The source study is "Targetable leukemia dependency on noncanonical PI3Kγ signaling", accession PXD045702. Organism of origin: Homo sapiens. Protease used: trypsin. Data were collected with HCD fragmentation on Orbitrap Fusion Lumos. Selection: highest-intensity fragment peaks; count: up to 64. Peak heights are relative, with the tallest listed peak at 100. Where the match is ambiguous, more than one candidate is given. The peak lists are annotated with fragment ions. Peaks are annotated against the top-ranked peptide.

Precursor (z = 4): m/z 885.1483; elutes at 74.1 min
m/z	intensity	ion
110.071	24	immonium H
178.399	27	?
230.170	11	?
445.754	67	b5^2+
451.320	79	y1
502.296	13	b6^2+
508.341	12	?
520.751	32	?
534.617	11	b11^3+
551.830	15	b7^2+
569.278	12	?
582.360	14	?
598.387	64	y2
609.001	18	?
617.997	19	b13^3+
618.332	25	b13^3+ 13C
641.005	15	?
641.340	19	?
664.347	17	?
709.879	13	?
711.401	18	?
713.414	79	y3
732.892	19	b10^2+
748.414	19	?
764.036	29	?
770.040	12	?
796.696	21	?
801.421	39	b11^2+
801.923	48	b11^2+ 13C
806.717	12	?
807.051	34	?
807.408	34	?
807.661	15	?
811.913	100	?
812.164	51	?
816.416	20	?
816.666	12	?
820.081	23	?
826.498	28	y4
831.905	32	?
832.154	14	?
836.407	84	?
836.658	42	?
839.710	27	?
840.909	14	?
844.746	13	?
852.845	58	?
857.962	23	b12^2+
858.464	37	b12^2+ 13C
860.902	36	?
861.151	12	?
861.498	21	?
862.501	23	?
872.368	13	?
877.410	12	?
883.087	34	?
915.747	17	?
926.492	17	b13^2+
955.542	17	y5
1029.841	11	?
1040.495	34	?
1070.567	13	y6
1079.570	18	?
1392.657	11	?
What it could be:
  [TMTpro]-RNTVDLVTTC[Carbamidomethyl]HIHS[Phospho]S[Phospho]S[Phospho]DDEIDFK[TMTpro], very likely
Calculated mass: 3536.5582 Da | Explained intensity: 36% | Bonds covered: 13 of 22 | Organism: Homo sapiens | Neutral mass: 3536.564 Da